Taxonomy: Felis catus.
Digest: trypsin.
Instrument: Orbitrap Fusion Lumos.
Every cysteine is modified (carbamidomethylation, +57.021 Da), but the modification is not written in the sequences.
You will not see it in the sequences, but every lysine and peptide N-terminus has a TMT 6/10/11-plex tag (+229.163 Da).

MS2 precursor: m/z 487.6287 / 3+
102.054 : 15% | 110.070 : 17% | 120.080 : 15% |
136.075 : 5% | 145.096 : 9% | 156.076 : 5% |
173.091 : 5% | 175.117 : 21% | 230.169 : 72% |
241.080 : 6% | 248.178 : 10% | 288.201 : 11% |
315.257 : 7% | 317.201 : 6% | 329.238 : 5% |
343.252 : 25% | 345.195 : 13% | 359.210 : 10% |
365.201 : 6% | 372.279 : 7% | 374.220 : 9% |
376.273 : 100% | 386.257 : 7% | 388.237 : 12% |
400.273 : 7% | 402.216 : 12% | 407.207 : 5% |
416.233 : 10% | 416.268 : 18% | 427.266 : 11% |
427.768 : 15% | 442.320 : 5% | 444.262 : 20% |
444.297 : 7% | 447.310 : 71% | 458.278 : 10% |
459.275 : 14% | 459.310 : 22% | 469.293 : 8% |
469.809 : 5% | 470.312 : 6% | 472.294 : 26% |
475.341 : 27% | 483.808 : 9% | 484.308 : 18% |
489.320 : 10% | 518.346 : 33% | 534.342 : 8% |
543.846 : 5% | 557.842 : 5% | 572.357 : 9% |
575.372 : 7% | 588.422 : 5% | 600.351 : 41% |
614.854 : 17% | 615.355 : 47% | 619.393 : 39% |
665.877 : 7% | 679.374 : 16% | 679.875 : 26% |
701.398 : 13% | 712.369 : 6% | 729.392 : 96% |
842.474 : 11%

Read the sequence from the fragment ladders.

Taking the precursor at m/z 487.6287 with its charge of 3+, we get a neutral mass of 1459.864 Da.

Take water plus a proton (19.018) as the start and read the y series from the C-terminus:
y1 376.273: +357.255 = K(+229.16)
y2 447.310: +71.037 = A
y3 518.346: +71.036 = A
y4 619.393: +101.047 = T
MH+ exceeds the last y ion by 841.48, corresponding to a stretch of undetermined residues

b series, N-terminal end first, starting from the mass of a proton (1.007):
b1 343.252: +342.245 = L/I with the terminal +229.16
b2 472.294: +129.042 = E
b3 600.351: +128.057 = Q
b4 729.392: +129.041 = E
b5 842.474: +113.082 = L/I

The peptide that matches is IEQELTAAK, with a calculated mass of 1459.865 Da. Telling L from I takes more than these masses.

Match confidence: 0.99
Annotation: immonium E = 102.054, int(TA-CO) = 145.096, int(TA) = 173.091, tag ion = 230.169, a1 = 315.257, b1 = 343.252, y1 = 376.273, a2 = 444.297, y2 = 447.310, b2 = 472.294, y3 = 518.346, a3 = 572.357, b3 = 600.351, y4 = 619.393, a4 = 701.398, b4-NH3 = 712.369, b4 = 729.392, b5 = 842.474